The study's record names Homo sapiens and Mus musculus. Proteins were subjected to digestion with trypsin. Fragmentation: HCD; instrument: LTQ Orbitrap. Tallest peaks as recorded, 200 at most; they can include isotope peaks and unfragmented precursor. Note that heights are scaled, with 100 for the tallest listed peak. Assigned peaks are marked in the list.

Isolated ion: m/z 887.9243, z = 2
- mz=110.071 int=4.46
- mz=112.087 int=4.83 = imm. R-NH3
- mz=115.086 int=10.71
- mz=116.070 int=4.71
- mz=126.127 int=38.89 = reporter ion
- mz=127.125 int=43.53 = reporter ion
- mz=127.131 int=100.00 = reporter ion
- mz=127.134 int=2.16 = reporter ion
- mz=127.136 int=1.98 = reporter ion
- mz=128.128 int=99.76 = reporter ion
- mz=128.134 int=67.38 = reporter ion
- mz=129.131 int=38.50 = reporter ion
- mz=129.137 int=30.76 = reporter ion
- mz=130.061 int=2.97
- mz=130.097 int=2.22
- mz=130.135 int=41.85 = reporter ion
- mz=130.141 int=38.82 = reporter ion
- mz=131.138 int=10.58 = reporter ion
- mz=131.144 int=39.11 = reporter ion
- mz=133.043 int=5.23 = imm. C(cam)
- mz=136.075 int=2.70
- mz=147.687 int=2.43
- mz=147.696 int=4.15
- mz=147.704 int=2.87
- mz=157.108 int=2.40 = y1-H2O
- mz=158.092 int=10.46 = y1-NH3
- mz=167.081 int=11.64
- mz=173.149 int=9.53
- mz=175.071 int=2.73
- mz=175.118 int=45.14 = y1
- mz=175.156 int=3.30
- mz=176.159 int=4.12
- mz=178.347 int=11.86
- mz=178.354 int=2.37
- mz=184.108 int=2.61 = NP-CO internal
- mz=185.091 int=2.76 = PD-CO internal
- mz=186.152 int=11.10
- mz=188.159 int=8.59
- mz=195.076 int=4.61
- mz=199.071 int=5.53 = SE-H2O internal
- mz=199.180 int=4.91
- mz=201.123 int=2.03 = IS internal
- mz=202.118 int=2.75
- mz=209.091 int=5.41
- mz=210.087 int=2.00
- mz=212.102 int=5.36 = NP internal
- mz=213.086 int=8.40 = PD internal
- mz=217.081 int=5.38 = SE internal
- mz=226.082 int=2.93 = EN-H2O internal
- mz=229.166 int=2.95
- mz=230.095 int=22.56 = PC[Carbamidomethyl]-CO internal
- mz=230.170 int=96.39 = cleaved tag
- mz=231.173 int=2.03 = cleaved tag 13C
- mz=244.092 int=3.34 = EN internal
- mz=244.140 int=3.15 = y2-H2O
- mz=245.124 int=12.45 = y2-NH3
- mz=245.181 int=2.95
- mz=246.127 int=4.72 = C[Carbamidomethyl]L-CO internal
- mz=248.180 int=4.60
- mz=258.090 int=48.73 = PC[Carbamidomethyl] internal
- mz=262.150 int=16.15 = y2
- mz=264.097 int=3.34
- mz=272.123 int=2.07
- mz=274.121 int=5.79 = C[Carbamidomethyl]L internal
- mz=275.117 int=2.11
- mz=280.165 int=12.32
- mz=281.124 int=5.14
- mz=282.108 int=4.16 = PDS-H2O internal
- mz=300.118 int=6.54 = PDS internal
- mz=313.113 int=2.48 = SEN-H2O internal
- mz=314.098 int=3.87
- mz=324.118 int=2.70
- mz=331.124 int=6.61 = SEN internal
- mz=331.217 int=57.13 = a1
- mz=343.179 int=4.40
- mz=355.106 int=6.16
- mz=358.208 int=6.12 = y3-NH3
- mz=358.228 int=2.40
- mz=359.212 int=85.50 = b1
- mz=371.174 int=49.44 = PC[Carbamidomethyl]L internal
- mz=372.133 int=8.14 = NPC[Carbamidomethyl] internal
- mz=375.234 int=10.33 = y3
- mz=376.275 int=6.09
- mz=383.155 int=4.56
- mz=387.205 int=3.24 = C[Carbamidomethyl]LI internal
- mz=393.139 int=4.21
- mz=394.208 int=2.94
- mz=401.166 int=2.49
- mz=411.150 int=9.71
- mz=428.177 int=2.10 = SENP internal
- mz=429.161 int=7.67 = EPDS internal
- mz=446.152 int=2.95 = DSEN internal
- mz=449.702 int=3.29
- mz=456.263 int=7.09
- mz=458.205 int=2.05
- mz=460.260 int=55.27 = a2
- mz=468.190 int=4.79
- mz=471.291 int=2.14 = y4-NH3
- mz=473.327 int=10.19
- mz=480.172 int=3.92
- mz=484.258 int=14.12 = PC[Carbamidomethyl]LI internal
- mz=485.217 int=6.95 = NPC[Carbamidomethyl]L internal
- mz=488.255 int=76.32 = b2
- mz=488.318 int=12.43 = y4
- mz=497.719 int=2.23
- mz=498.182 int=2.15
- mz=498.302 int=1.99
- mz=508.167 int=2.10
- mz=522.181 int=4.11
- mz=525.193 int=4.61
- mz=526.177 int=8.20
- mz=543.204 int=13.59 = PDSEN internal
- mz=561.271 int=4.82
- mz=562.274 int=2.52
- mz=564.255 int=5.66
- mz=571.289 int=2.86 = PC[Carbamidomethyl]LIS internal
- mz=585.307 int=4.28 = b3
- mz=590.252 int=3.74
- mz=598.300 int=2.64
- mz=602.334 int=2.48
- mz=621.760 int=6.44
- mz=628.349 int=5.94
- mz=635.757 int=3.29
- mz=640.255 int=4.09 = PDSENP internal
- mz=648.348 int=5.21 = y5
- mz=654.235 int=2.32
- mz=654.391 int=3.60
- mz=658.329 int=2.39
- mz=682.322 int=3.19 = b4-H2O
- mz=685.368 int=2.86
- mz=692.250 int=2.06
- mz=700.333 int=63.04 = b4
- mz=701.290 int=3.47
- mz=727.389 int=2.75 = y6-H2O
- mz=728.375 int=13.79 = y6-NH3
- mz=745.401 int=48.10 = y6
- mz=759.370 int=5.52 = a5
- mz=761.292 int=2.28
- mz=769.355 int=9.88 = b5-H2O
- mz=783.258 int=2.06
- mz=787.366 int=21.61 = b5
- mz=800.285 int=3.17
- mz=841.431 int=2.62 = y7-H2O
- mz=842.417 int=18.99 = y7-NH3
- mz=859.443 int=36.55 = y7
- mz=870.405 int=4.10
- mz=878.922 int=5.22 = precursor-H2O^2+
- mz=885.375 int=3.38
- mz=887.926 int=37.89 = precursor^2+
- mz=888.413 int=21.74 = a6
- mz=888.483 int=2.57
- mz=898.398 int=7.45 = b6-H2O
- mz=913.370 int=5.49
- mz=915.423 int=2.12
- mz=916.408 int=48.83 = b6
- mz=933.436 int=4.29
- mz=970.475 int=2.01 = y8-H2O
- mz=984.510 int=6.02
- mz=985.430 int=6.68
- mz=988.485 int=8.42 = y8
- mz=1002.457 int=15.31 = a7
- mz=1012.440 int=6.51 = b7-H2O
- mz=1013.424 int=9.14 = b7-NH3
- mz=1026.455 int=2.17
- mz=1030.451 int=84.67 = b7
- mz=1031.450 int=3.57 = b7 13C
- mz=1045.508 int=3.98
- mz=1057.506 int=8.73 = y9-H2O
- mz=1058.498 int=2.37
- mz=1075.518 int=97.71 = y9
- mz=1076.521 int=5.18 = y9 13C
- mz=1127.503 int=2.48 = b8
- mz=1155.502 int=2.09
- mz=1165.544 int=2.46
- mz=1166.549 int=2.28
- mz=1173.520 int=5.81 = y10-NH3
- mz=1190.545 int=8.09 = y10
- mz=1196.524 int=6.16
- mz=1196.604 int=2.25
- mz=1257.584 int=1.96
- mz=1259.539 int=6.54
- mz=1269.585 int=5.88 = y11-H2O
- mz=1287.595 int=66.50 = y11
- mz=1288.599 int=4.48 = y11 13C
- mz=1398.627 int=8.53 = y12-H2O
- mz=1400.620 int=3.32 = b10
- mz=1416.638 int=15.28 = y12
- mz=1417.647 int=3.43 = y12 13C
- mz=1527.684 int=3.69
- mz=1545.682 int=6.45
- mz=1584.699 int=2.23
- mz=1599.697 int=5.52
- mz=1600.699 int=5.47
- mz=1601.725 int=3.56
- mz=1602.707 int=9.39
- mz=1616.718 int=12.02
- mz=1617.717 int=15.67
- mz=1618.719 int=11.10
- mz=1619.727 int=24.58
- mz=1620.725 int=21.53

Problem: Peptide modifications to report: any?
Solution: Yes, the following: a TMT 6/10/11-plex tag on the N-terminus and carbamidomethylation on C9.

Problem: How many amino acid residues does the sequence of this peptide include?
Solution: 13 residues in total.

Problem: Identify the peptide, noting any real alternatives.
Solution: [TMT6plex]-EEPDSENPC[Carbamidomethyl]LISR
Match probability: 0.99

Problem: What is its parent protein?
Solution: E3 ubiquitin-protein ligase UBR1 (UBR1, Q8IWV7, Homo sapiens), residues 342 to 354.

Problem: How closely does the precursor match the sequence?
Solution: Error in ppm: -3.7 (calculated m/z 887.9276).

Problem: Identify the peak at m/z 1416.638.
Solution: Ion y12 is the peak at m/z 1416.638: the last 12 residues (EPDSENPCLISR), charge 1+.